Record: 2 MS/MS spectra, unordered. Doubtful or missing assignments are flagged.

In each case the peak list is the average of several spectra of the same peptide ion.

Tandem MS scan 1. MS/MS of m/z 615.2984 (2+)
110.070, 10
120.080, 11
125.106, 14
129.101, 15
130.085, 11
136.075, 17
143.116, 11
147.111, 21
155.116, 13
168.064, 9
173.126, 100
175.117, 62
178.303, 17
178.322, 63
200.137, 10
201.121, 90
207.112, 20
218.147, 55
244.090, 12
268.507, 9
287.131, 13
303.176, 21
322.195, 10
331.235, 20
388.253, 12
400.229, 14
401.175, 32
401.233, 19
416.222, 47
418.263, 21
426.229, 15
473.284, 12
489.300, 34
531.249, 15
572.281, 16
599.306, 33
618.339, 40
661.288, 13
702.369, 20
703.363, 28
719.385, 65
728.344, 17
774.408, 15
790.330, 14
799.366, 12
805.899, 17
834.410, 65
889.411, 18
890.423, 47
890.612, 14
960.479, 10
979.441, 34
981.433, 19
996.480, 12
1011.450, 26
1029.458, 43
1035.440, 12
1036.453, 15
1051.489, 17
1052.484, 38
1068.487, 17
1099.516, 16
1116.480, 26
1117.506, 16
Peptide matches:
#1 LSY(+31.99)DTEASIAK, near certain
Bond coverage: 8 of 10; Protein: Transaldolase B (talB, P0A870); Location: 101-111; Species: Escherichia coli
Annotated peaks: {"147.111": "y1 +K", "218.147": "y2 +A", "418.263": "y4 +SI", "489.300": "y5 +A", "618.339": "y6 +E", "719.385": "y7 +T", "834.410": "y8 +D", "1029.458": "y9 +Y(+31.99)", "201.121": "b2 +LS", "129.101": "y1-18", "130.085": "y1-17", "200.137": "y2-18", "401.233": "y4-17", "1011.450": "y9-18", "173.126": "a2", "136.075": "imm Y"}

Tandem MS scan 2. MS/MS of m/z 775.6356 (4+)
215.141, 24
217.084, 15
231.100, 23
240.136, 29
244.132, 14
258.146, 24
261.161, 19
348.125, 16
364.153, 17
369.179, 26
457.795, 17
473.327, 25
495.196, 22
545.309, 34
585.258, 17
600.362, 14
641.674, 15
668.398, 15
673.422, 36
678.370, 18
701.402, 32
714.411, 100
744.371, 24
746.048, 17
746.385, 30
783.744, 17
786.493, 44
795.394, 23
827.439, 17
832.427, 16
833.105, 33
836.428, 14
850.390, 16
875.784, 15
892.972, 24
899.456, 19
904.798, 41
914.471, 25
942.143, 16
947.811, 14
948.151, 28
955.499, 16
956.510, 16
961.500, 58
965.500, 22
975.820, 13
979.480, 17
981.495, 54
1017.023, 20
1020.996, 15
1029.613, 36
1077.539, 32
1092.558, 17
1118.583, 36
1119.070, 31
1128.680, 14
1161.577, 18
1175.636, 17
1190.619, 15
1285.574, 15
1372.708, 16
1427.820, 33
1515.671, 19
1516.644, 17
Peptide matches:
#1 ITE(+43.99)SEFLWQHNQDPMAVDKLAEGIRK, toss-up
#2 ITESE(+43.99)FLWQHNQDPMAVDKLAEGIRK, toss-up
Protein: Transaldolase B (talB, P0A870); Location: 276-301; Species: Escherichia coli
Annotated peaks, assuming the first: {"473.327": "y4", "786.493": "y7 +LAE", "457.795": "y8^2+ +K", "1029.613": "y9 +D", "1128.680": "y10 +V", "600.362": "y11^2+ +A", "1427.820": "y13 +PM", "714.411": "y13^2+", "892.972": "y16^2+ +NQD", "961.500": "y17^2+ +H", "1118.583": "y19^2+ +WQ", "746.048": "y19^3+", "783.744": "y20^3+ +L", "875.784": "y22^3+ +EF", "904.798": "y23^3+ +S", "215.141": "b2 +IT", "827.439": "y15-17^2+", "1017.023": "y18-17^2+", "364.153": "internal SEF", "495.196": "internal HNQD", "746.385": "y19^3+ M+1", "1119.070": "y19^2+ M+1"}

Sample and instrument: Species of origin: Escherichia coli. The fragmentation method was HCD.